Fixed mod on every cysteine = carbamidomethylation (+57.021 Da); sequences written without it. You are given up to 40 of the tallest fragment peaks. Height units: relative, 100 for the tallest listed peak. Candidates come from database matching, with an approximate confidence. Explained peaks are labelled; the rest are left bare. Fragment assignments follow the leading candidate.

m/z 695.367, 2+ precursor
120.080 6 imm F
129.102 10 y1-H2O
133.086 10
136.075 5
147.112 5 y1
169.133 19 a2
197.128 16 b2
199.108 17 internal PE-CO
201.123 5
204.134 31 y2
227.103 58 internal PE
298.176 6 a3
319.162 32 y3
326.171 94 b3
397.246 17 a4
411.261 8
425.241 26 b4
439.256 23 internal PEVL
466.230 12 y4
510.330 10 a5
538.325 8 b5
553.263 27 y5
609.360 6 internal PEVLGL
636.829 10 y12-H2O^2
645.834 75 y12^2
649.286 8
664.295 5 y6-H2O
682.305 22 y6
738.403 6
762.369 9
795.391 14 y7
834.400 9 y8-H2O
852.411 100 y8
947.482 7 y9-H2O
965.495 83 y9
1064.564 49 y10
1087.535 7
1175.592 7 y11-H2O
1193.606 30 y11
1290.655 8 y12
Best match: VPEVLGLESFN[Deamidated]GK, 0.99
Molecular formula: C63H100N14O21; Calculated monoisotopic mass: 1388.7187 Da; Share of listed intensity explained: 94%; Bond coverage: 12 of 12; Precursor neutral mass: 1388.719 Da; Order not shown by the fragments: none

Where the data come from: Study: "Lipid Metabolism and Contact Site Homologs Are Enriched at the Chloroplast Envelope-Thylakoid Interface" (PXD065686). Sample species: Lathyrus oleraceus. Sample conditions: material: chloroplast membrane fraction; extract: sucrose gradient membrane fraction, in-gel tryptic digest. Enzyme used for proteolysis: trypsin. MS/MS acquired on Orbitrap Eclipse.